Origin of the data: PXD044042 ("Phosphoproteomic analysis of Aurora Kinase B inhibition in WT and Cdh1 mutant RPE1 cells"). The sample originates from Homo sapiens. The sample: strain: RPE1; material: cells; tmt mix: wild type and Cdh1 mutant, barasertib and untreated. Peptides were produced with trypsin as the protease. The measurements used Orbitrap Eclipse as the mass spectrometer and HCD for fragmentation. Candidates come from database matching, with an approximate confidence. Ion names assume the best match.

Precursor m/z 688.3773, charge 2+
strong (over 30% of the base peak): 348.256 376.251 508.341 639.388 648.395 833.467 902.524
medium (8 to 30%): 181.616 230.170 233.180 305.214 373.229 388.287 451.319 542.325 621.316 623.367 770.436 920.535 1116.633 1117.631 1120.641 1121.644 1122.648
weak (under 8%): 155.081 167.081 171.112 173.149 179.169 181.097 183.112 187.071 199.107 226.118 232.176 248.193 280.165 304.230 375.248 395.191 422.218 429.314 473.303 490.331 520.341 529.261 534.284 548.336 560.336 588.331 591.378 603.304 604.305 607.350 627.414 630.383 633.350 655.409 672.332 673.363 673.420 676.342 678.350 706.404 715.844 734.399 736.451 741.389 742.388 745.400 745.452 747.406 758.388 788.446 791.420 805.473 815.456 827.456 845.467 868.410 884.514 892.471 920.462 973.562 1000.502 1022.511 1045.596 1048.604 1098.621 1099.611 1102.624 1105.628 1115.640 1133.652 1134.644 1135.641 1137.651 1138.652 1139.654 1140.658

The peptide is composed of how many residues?
It contains 7 residues.

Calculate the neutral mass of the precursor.
The value is 1374.740 Da, the product of (m/z − 1.00728) and 2.

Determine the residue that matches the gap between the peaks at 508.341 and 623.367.
Spacing 115.026 -> aspartate (D), residue mass 115.027.

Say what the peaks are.
cleaved tag (305.214), a1+ (348.256), b1+ (376.251), y1+ (451.319), b2+ (473.303), y2-H2O+ (490.331), y2+ (508.341), b3-H3PO4+ (542.325), y3+ (623.367), parent-H3PO4++ (639.388), b4-H3PO4+ (655.409), y4+ (736.451), b5-H3PO4+ (770.436), y5-H3PO4+ (805.473), b6-H3PO4+ (827.456), b5+ (868.410), y6-H3PO4+ (902.524), y6+ (1000.502)

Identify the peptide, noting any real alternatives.
#1 (+304.21)-APS(+79.97)IDGK(+304.21) [0.99]

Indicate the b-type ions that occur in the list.
b1, b2 and b5.

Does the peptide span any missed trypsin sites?
No.

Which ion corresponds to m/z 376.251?
m/z 376.251 is b1+: the first residue (A), charge 1+.

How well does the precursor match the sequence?
Since the calculated m/z is 688.3775, the error works out to -0.3 ppm.